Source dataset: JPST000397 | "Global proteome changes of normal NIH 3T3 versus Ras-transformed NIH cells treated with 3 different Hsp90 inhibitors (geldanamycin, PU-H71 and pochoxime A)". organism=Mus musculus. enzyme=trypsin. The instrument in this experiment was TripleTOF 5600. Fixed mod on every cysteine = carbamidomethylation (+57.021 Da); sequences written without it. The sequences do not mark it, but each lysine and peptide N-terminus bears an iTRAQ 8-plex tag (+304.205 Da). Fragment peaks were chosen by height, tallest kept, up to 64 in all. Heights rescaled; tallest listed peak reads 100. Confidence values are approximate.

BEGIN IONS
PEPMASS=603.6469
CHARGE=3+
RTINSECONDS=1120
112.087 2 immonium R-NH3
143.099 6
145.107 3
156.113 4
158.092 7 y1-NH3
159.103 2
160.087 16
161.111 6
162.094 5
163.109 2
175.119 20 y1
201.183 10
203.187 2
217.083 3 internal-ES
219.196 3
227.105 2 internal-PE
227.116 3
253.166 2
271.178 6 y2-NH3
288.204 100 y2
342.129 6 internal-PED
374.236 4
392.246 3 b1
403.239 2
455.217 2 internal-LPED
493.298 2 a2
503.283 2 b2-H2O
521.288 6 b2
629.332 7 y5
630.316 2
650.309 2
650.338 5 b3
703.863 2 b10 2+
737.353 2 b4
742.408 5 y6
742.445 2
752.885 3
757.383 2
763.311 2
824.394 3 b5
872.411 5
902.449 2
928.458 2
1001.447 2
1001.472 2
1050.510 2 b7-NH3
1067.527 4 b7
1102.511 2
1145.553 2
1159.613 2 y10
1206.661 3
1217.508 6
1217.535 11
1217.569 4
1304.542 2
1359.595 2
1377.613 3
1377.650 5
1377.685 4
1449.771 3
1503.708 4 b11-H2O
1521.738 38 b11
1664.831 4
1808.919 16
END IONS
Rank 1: SEESSSRLPEDIR
Confidence in the match: 99%
Other contenders: none in contention
Modified residues: only the fixed ones
Chemical formula: C67[13C]7H125N22[15N]O29
Theoretical neutral mass: 1807.9219 Da
Precursor error: -1.7 ppm
Intensity explained: 59%
Bond coverage: 10 of 12
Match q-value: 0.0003
Protein: Cytoskeleton-associated protein 4 (Ckap4, Q8BMK4)
Protein positions: 339-351
Taxon: Mus musculus
Precursor neutral mass: 1807.919 Da
Stretches of unproven order: S6-R7, P9-E10